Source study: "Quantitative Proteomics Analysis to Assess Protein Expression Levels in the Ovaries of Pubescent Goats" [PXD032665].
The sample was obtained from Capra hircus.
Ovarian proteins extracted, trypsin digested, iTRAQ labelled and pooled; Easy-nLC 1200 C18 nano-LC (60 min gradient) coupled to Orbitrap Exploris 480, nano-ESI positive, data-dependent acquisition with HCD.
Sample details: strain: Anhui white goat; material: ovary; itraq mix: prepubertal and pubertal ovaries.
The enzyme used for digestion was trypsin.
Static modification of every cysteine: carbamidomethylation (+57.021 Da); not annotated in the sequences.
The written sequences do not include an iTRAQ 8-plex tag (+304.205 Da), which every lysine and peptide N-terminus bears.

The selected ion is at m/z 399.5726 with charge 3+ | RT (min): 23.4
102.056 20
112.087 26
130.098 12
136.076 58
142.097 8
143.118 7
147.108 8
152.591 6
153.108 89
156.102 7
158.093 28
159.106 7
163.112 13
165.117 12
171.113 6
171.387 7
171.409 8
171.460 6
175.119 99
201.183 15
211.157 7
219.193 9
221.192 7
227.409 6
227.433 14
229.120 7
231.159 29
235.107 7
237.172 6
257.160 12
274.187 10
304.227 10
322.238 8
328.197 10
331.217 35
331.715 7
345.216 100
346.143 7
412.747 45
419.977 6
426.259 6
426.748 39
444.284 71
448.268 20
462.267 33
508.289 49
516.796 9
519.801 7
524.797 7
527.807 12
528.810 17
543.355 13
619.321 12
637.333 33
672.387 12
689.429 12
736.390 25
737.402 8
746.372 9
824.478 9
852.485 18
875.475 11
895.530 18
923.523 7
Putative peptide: RVEYAVR, 99%
Molecular formula: C46[13C]7H89N16[15N]O14; Calculated monoisotopic mass: 1195.6980 Da; Matched intensity: 55%; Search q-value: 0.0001; Neutral mass: 1195.696 Da; Residues whose order the peaks leave open: none
Labelled peaks: [(345.22, "b3++"), (175.12, "y1"), (136.08, "imm. Y"), (508.29, "y4"), (426.75, "b4++"), (637.33, "y5"), (462.27, "b5++"), (231.16, "b1++"), (158.09, "y1-NH3"), (112.09, "imm. R-NH3"), (736.39, "y6"), (102.06, "imm. E"), (895.53, "a5"), (852.49, "b4"), (543.36, "b2-NH3"), (689.43, "b3"), (619.32, "y5-H2O"), (257.16, "y2-NH3"), (328.20, "y3-NH3"), (274.19, "y2"), (923.52, "b5"), (235.11, "int(YA)"), (229.12, "int(VE)"), (143.12, "int(AV-CO)"), (171.11, "int(AV)")]